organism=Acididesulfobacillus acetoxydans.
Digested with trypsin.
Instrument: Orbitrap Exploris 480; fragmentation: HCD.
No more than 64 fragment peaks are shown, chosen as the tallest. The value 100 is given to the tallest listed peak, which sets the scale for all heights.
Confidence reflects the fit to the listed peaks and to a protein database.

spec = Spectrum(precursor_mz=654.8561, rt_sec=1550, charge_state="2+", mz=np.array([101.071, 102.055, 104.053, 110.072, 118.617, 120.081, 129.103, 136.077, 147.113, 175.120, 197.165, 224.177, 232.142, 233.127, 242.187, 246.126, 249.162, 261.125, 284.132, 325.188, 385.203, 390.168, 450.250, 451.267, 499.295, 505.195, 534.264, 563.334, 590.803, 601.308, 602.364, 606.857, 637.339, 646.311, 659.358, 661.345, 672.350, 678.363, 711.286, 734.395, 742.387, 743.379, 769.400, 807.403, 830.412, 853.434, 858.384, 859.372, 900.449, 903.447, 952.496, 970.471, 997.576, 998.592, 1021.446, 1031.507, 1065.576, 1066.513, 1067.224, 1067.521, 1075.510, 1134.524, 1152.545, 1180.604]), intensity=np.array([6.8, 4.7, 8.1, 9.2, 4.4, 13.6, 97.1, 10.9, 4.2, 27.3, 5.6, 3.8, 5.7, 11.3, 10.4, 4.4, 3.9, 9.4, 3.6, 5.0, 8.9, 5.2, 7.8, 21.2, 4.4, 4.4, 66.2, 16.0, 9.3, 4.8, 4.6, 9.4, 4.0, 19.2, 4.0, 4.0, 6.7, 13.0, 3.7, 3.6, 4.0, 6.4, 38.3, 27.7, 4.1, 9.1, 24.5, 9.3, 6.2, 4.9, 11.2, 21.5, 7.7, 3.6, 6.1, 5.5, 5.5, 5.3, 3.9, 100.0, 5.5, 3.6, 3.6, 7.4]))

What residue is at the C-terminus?
Arginine, symbol R.

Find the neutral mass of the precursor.
It is 1307.698 Da, since (m/z − 1.00728) × 2 gives that value.

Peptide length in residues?
It contains 11 residues.

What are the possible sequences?
#1 KLPYEDLGFAR | high, 99%

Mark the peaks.
mz,ion
102.055,E immonium
120.081,F immonium
136.077,Y immonium
175.120,y1
224.177,b2-H2O
242.187,b2
261.125,internal PY
390.168,internal PYE
450.250,y4
505.195,internal PYED
534.264,y9++
563.334,y5
590.803,y10++
678.363,y6
807.403,y7
970.471,y8
1067.521,y9
1180.604,y10
Further peaks fit a co-eluting peptide: AFPEHSLAVIMPAQSNPR/3 at m/z 655.68, with y5 601.308, y6 672.350, y7 769.400, b9 952.496, b10 1065.576